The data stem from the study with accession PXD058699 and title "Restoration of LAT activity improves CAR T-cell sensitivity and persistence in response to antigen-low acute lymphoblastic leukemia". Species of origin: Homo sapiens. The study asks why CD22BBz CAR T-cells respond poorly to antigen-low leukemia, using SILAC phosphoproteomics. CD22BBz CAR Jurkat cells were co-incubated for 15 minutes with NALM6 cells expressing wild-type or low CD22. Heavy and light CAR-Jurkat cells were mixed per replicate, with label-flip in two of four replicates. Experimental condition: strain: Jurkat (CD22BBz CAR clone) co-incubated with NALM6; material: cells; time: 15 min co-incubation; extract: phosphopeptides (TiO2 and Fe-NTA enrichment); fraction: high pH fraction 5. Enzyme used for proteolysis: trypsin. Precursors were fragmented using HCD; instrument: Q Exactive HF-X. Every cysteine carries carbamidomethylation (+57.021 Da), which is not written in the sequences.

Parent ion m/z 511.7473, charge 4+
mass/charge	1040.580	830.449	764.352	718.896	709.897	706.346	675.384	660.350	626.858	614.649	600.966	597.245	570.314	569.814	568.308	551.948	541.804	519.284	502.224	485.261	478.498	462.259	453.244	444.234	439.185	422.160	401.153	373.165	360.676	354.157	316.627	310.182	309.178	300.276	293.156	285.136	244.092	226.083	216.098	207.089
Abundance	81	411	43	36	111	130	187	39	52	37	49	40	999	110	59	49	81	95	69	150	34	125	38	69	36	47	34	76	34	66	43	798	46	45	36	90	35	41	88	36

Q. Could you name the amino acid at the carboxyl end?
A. Arginine (R).

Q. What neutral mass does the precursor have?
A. With 1.00728 as the proton mass, (m/z − 1.00728) × 4 = 2042.960 Da.

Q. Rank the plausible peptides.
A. NEFHS[+79.9663]PIGLTR[+6.0201]PSPDER[+6.0201], probability 0.99

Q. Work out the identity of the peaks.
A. 570.314: y10++, 310.182: y2, 675.384: y12++, 485.261: y8++, 706.346: y6, 709.897: y13-H3PO4++, 285.136: FH internal, 216.098: a2, 541.804: y9++, 626.858: y11++, 551.948: y14+++, 600.966: y15+++, 226.083: b2-H2O, 597.245: b5-H3PO4, 293.156: y2-NH3, 244.092: b2

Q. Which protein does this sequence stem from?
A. Myocyte-specific enhancer factor 2C (MEF2C, Q06413), residues 441 to 457.

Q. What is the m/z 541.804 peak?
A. At m/z 541.804: y9++, corresponding to the last 9 residues (LTRPSPDER), charge 2+.

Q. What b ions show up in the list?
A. b2.

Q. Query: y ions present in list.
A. y2, y6, y8, y9, y10, y11, y12, y14 and y15.